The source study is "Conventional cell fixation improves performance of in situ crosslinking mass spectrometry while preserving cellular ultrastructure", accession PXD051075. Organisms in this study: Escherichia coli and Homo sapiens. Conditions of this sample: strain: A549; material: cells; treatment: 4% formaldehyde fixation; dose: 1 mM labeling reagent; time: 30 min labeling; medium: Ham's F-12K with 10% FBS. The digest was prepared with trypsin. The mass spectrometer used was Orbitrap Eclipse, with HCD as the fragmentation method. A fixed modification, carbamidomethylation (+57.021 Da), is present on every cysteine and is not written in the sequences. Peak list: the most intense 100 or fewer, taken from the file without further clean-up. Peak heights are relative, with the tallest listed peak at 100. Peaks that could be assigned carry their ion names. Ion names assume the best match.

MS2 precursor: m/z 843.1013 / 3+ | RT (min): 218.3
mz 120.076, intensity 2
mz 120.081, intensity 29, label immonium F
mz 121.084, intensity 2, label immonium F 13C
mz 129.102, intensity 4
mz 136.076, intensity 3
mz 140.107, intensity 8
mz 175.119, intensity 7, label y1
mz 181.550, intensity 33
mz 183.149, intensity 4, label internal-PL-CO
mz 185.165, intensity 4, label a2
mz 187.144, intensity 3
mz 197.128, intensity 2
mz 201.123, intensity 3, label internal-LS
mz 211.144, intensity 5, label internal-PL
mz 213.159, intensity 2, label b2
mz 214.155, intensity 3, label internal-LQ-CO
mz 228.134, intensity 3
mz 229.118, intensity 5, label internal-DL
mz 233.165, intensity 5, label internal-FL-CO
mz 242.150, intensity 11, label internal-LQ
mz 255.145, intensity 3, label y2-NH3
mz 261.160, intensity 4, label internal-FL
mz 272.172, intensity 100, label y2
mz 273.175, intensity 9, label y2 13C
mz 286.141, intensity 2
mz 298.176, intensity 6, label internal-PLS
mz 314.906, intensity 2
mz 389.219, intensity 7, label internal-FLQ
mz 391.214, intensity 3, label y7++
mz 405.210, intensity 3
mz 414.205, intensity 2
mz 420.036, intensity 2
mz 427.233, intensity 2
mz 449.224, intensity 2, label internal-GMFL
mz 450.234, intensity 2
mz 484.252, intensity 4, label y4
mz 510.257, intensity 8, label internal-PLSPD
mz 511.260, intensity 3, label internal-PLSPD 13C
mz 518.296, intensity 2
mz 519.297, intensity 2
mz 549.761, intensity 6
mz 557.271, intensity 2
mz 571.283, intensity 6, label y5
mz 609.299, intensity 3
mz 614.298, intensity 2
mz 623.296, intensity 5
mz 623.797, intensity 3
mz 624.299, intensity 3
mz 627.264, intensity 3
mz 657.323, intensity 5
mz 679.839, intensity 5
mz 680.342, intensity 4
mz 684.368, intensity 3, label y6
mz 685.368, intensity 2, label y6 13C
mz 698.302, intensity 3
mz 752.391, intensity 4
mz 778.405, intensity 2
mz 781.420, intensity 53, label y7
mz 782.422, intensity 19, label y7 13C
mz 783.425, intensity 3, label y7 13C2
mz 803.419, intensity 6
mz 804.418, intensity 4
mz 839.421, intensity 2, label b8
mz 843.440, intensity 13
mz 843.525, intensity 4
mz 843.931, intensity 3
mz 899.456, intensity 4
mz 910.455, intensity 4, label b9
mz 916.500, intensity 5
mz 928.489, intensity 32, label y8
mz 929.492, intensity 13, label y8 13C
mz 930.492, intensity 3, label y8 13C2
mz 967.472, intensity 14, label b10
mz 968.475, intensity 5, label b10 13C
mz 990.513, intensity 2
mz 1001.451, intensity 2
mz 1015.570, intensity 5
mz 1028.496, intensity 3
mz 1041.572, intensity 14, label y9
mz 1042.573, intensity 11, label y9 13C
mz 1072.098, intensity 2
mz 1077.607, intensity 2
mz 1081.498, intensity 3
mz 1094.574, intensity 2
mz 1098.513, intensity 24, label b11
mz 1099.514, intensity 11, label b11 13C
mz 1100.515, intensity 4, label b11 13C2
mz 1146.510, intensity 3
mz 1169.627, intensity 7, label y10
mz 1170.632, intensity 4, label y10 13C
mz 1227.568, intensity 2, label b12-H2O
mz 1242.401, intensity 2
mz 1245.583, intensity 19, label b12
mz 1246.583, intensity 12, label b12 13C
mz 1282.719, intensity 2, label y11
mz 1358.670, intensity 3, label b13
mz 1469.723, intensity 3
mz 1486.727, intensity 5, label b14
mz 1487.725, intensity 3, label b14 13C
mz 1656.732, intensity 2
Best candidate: VLGPEDDLAGMFLQIFPLSPDPR (confident, 99%)
Modifications: none
Calculated monoisotopic mass: 2526.2828 Da
Bonds covered: 15 of 22
From protein: Integrator complex subunit 1 (INTS1, Q8N201)
Residues the ladder does not order: V1-L2, G3-L8, P20-D21